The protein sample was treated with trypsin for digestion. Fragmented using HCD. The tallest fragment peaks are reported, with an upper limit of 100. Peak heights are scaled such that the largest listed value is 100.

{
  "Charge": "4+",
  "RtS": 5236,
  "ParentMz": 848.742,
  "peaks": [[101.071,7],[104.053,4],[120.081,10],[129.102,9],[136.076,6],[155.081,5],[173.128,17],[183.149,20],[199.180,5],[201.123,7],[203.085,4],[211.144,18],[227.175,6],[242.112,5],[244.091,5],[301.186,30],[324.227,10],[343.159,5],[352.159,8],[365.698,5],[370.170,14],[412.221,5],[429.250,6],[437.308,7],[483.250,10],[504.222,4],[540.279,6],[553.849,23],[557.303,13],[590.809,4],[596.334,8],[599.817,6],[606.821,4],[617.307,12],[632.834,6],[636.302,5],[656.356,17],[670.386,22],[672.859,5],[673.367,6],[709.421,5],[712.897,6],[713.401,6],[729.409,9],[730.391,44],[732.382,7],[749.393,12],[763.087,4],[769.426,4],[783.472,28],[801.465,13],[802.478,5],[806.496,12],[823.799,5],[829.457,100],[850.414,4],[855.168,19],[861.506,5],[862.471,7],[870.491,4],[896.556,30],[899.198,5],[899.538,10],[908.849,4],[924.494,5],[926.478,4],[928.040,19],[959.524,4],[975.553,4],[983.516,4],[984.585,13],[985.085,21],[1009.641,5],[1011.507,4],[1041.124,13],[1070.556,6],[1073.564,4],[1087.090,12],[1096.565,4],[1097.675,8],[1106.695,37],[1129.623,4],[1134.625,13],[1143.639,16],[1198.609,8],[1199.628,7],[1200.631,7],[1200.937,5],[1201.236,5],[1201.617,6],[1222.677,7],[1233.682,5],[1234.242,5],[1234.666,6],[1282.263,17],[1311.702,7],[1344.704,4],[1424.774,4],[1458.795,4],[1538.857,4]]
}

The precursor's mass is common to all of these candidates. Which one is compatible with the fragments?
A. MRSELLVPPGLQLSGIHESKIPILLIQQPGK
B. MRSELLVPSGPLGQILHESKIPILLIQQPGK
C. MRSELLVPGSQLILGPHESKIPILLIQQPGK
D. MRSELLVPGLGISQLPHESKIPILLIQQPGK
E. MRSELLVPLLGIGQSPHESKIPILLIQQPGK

C, which is MRSELLVPGSQLILGPHESKIPILLIQQPGK. Looking at matched b and y ions, we get 19 for A, 20 for B, 32 for C, 22 for D and 20 for E.

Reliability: confident, 99%
Matched peaks: {"b7": 829.46, "b6": 730.39, "y10": 1106.70, "y3": 301.19, "y8": 896.56, "y7": 783.47, "y10(2+)": 553.85, "y6": 670.39, "y18(2+) 13C": 985.09, "int IP-CO": 183.15, "y17(2+)": 928.04, "y24(3+)": 855.17, "int IP": 211.14, "b12(2+)": 656.36, "y24(2+)": 1282.26, "b21(2+)": 1143.64, "int PGSQ": 370.17, "a7": 801.47, "y18(2+)": 984.59, "b21-H2O(2+)": 1134.63, "y19(2+)": 1041.12, "y5": 557.30, "b5": 617.31, "b20(2+)": 1087.09, "y16(2+)": 899.54, "int IPI": 324.23, "y1-H2O": 129.10, "y20(2+)": 1097.68, "b11": 1198.61, "Imm-Q": 101.07, "b12": 1311.70, "int IPIL": 437.31, "b11(2+)": 599.82, "b10": 1070.56, "b13(2+) 13C": 713.40, "y4": 429.25, "int LL": 227.18, "y5-NH3": 540.28, "b13(2+)": 712.90, "y9": 1009.64, "y4-NH3": 412.22, "b6(2+)": 365.70, "int PG": 155.08, "int LL-CO": 199.18, "int PGS": 242.11, "b11-H2O(2+)": 590.81, "b9": 983.52, "b24(3+)": 870.49, "Imm-M": 104.05, "b4": 504.22, "b13": 1424.77}